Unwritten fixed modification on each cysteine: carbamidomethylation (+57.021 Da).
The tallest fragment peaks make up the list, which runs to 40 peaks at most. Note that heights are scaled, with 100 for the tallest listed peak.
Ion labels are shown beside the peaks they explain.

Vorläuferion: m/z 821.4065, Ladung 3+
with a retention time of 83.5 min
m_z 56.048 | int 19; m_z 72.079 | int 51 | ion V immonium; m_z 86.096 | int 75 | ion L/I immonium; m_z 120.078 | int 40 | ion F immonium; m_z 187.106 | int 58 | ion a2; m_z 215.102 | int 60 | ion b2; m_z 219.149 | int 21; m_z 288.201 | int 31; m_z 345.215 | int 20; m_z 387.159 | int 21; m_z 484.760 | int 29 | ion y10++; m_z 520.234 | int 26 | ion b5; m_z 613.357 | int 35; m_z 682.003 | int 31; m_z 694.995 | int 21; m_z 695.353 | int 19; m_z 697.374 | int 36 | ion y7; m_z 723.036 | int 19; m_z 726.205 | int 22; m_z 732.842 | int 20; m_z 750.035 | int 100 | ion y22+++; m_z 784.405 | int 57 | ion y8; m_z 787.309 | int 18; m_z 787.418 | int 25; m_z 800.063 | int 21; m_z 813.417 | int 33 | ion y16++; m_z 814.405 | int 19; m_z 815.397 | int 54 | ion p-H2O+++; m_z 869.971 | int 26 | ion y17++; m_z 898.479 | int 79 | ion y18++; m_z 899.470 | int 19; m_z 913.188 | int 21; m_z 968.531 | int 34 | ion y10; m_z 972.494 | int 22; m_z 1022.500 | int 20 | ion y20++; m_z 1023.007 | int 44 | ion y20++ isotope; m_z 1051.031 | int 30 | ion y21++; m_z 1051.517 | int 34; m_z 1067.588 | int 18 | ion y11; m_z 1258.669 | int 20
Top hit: DVFGTM[Oxidation]GLSDQDIVALSGGHTLGR, probable, 90%
PTMs: oxidation on M6 | Formula: C104H168N30O37S | Precursor error: +2.8 ppm | Cleavages seen: 11 of 23 | Stretches of unproven order: D1-V2, S9-I13, A15-L16, G18-R24

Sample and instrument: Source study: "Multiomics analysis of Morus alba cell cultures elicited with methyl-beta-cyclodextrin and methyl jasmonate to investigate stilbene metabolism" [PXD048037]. The biological material was derived from Morus alba. Sample conditions: material: suspension culture cells; extract: total protein, phenol extraction, tryptic digest. Peptides were produced with trypsin as the protease. Spectra from 6550 iFunnel Q-TOF LC/MS, fragmentation method CID.